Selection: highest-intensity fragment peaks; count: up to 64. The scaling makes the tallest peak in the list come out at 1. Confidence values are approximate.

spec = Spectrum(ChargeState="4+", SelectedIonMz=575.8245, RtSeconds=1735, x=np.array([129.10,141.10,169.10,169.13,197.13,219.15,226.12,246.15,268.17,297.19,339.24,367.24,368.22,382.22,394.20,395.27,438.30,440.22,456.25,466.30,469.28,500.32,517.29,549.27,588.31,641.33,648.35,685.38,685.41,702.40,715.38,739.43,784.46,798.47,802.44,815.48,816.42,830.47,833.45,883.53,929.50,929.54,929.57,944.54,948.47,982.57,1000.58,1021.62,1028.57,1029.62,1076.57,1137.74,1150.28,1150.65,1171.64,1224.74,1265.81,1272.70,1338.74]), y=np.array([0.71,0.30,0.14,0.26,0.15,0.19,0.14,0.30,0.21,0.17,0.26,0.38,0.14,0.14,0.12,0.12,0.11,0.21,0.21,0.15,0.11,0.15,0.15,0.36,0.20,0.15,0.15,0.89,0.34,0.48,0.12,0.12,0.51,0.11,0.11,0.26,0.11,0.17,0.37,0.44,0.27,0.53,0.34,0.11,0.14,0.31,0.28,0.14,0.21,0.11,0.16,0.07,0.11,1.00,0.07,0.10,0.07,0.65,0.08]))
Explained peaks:
219.15	a2
246.15	y2
549.27	y5
588.31	y11++
685.38	y19+++
702.40	b6
798.47	b7-NH3
815.48	b7
816.42	y8-NH3
833.45	y8
929.50	b8
948.47	y9
1076.57	y10
1150.65	parent++
1272.70	y12
First choice: VFIRADLNVPVKDGKVTSDAR (0.99)
Modified residues: none; Molecular formula: C101H170N30O31; Monoisotopic mass: 2299.2648 Da; Intensity explained: 38%; Bond coverage: 11 of 20; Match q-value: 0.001; From protein: Phosphoglycerate kinase (pgk, Q8XD03); Protein positions: 16-36; Order taken from the database: V1-F2, I3-D6, G14-V16, T17-D19, A20-R21

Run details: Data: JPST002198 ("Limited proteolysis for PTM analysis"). Protein cleavage by trypsin. Instrument: TripleTOF 5600.